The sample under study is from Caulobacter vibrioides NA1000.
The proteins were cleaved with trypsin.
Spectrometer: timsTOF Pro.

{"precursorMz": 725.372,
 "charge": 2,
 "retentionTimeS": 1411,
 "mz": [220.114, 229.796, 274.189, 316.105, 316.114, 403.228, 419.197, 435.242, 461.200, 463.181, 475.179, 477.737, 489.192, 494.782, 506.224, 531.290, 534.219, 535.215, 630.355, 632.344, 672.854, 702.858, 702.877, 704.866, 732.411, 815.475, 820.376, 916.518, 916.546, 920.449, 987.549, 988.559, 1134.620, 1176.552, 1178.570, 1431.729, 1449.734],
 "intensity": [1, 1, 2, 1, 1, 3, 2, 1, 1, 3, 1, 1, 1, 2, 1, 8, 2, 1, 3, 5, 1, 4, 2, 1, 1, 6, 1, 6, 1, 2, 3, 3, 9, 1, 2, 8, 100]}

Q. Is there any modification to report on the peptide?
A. Yes, as follows: carbamidomethylation on K7.

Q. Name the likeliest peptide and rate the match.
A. DAEFATK[Carbamidomethyl]VQEVR 90%

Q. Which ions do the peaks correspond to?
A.
* 274.19 = y2
* 403.23 = y3
* 531.29 = y4
* 630.36 = y5
* 815.48 = y6
* 916.52 = y7
* 987.55 = y8
* 1134.62 = y9
* 632.34 = y10^2
* 316.11 = b3
* 463.18 = b4
* 534.22 = b5
* 820.38 = b7
* 1176.55 = b10
* 506.22 = a5
* 1449.73 = precursor
* 988.56 = y8 M+1

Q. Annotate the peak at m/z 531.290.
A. Ion: y4. m/z: 531.290. Corresponds to the last 4 residues (QEVR), charge 1+.

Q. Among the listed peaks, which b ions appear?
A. b3, b4, b5, b7 and b10.

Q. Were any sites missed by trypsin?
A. None present.

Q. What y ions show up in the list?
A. y2, y3, y4, y5, y6, y7, y8, y9 and y10.